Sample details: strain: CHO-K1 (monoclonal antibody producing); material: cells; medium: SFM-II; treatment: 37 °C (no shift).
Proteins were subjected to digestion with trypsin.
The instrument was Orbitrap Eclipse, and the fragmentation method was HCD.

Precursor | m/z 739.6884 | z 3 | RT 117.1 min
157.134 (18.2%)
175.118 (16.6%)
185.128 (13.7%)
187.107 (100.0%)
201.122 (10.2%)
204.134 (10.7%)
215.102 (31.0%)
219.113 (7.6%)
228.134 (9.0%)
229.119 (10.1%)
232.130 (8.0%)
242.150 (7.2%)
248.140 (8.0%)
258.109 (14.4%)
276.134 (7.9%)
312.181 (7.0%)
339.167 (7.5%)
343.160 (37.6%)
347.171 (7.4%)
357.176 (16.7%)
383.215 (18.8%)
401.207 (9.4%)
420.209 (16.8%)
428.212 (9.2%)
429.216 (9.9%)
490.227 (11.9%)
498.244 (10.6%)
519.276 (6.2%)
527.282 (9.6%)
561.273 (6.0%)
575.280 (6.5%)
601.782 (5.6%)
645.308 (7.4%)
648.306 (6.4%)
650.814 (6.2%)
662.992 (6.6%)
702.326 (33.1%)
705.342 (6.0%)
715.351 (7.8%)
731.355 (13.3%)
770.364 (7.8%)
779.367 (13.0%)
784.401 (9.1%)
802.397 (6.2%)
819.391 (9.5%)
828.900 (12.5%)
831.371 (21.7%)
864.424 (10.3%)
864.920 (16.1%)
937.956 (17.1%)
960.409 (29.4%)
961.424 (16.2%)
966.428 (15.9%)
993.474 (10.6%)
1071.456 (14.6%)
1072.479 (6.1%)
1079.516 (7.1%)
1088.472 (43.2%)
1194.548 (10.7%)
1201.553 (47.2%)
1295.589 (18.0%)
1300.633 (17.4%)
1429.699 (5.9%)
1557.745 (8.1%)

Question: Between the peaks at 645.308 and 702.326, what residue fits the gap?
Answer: Gap 57.018: glycine (G), residue mass 57.021.

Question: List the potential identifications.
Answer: DVQFAVEQVLQEEGFDAHR - almost certain

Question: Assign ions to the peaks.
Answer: y1 (175.118); a2 (187.107); internal-VE-CO (201.122); b2 (215.102); internal-FA (219.113); internal-VQ (228.134); internal-VE (229.119); internal-LQ (242.150); internal-QF-CO (248.140); internal-EQ (258.109); internal-QF (276.134); y2 (312.181); internal-VEQ-H2O (339.167); b3 (343.160); internal-QFA (347.171); internal-VEQ (357.176); y3 (383.215); internal-AVEQ (428.212); b4 (490.227); y4 (498.244); b5 (561.273); y5 (645.308); y11²⁺ (650.814); y6 (702.326); y13-H2O²⁺ (770.364); y13²⁺ (779.367); y14²⁺ (828.900); y7 (831.371); y15²⁺ (864.424); y15²⁺+i (864.920); y16²⁺ (937.956); y8 (960.409); y17-NH3²⁺ (993.474); y9-NH3 (1071.456); y9 (1088.472); y10 (1201.553); y11 (1300.633); y13 (1557.745)
Likely also present: ALTDLM[Oxidation]NWVSEGK/2 at m/z 740.36, with b2 (185.128); y2 (204.134); y4 (420.209); y5 (519.276); y8 (966.428); y9 (1079.516); y10 (1194.548); y11 (1295.589)